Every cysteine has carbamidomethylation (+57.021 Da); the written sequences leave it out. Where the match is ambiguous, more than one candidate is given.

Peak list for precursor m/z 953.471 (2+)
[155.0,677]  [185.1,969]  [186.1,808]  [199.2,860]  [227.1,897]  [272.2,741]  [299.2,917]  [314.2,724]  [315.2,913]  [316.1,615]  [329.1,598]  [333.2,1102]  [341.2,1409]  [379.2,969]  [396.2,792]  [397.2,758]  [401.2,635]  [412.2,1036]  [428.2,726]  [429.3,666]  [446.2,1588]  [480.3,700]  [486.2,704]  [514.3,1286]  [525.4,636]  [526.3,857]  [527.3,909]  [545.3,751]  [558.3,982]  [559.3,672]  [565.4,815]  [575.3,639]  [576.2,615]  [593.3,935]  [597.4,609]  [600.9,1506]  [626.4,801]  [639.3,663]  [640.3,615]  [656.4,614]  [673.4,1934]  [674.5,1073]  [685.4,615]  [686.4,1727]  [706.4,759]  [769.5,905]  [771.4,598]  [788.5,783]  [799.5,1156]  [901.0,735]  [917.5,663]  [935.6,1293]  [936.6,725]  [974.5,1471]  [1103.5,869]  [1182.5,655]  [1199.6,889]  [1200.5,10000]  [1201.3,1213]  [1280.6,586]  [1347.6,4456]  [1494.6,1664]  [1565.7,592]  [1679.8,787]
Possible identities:
* IINAFFPEGEDQVNFR(+10.01) | 99%
Modifications: a heavy SILAC label on R16; Elemental formula: C81[13C]6H126N18[15N]4O26; Backbone bonds with an ion: 13 of 15; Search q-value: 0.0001; Protein: Calcineurin B homologous protein 1 (CHP1, Q99653); Position in protein: 66-81; Species: Homo sapiens; Neutral mass: 1904.927 Da; Residues whose order the peaks leave open: N14-F15
Matched peaks: y1 185.1, a2 199.2, b2 227.1, y2-H2O 314.2, y2-NH3 315.2, b3 341.2, b4 412.2, y3-H2O 428.2, y3 446.2, y4-H2O 527.3, y4 545.3, b5 559.3, y10(2+) 600.9, y5-NH3 656.4, y5 673.4, b6 706.4, y6-NH3 771.4, y6 788.5, y7 917.5, y8 974.5, y9 1103.5, y10-H2O 1182.5, y10 1200.5, y11 1347.6, y12 1494.6, y13 1565.7, y14 1679.8

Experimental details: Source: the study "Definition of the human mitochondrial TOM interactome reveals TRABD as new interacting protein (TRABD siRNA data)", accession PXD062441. The sample was taken from Homo sapiens. Recorded for this sample: strain: HEK293 Flp-In T-REx; material: whole cell lysate; medium: SILAC DMEM high glucose with 10% dialyzed FBS; time: 72 h after siRNA transfection; silac mix: TRABD siRNA versus non-targeting siRNA. Peptides were generated by digestion with trypsin. Instrument and fragmentation method: Orbitrap Ascend, HCD. Low-resolution MS/MS; allow 0.5 m/z on fragment masses.